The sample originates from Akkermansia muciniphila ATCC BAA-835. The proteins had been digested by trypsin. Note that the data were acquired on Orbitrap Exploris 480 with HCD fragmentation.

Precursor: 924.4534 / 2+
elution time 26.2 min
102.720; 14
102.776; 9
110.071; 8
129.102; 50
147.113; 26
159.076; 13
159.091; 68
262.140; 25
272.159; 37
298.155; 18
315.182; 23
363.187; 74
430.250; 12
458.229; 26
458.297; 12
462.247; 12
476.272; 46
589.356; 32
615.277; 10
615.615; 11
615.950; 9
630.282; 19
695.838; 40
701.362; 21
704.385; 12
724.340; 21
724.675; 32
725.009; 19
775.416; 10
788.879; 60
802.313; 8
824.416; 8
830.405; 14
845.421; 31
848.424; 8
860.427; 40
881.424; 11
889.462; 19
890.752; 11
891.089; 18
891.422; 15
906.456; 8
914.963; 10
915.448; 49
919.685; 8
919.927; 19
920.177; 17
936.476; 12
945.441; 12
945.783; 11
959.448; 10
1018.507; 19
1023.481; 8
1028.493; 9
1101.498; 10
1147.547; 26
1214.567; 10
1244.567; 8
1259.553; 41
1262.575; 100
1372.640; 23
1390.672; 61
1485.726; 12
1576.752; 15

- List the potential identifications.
  SALWKDEENADIITDK (99%)

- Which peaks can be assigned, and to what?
  147.113 -> y1 | 262.140 -> y2 | 363.187 -> y3 | 476.272 -> y4 | 589.356 -> y5 | 704.385 -> y6 | 775.416 -> y7 | 889.462 -> y8 | 1018.507 -> y9 | 1147.547 -> y10 | 1262.575 -> y11 | 1390.672 -> y12 | 695.838 -> y12^2+ | 1576.752 -> y13 | 788.879 -> y13^2+ | 845.421 -> y14^2+ | 159.076 -> b2 | 272.159 -> b3 | 701.362 -> b6 | 830.405 -> b7 | 959.448 -> b8 | 1259.553 -> b11 | 630.282 -> b11^2+ | 1372.640 -> b12 | 1485.726 -> b13 | 129.102 -> y1-18 | 1244.567 -> y11-18 | 915.448 -> precursor-18^2+ | 315.182 -> int(WK) | 159.091 -> imm W

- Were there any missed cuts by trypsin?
  1: after K5.

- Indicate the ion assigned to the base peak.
  m/z 1262.575: y11, the last 11 residues (DEENADIITDK), charge 1+.

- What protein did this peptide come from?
  Sulfatase (Amuc_0121, B2ULS2), residues 238 to 253.